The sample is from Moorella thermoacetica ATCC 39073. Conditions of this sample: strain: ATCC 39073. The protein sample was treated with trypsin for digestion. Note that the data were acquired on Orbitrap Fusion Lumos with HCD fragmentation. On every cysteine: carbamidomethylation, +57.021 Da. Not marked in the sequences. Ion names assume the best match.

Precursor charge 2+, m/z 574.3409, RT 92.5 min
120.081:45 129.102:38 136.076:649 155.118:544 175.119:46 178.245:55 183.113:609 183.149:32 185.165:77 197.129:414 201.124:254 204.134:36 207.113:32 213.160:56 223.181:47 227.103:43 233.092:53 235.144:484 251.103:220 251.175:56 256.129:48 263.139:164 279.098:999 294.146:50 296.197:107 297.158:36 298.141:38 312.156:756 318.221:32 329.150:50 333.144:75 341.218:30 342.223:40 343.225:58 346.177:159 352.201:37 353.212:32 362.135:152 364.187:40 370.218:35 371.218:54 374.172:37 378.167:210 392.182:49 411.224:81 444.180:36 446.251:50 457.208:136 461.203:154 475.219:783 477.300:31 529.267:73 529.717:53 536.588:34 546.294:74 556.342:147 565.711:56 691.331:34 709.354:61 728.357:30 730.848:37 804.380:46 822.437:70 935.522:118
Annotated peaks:
y1+ +R: 175.12
y5+: 709.35
y6+ +L: 822.44
y7+ +L: 935.52
b2+ +LV: 213.16
y5-H2O++: 346.18
a2+: 185.17
imm. Y: 136.08
Sequences that fit:
1. LVLLEELYR	strong
Modified residues: none; Calculated mass: 1146.6649 Da; Precursor error: +2.1 ppm; Protein match: DNA topoisomerase I (Moth_0675, Q2RKN9); Observed mass: 1146.667 Da; Stretches of unproven order: L1-V2, E5-Y8